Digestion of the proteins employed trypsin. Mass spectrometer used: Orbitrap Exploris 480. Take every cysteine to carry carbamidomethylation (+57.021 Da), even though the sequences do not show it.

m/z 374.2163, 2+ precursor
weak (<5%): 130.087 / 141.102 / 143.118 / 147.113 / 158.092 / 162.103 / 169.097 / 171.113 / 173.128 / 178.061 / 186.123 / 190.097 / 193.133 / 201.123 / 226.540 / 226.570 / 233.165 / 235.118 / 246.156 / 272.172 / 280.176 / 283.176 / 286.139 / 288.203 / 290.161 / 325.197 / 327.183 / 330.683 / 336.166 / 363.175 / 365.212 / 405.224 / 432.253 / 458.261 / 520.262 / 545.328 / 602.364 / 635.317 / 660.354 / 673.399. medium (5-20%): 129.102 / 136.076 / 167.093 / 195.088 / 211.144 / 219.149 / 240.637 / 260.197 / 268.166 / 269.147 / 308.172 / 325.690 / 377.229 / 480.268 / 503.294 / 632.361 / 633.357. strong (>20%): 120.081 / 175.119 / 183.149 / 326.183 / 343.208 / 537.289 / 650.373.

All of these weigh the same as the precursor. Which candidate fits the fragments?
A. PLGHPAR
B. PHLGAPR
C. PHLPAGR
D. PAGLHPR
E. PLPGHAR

A: PLGHPAR.

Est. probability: 0.99
Marked peaks: y5 (537.289), a2 (183.149), y3 (343.208), y6 (650.373), y1 (175.119), y3-NH3 (326.183), y6++ (325.690), b2 (211.144), y4++ (240.637), internal GH-CO (167.093), y4 (480.268), internal GH (195.088), y5++ (269.147), internal LGH (308.172), a4 (377.229), b3 (268.166), b4 (405.224), internal LG-CO (143.118), y5-NH3 (520.262), internal PA (169.097), y1-NH3 (158.092), y3-H2O (325.197), internal LG (171.113), y2 (246.156), b2-H2O (193.133), parent-H2O++ (365.212), internal HP (235.118), internal GHPA (363.175), internal PA-CO (141.102)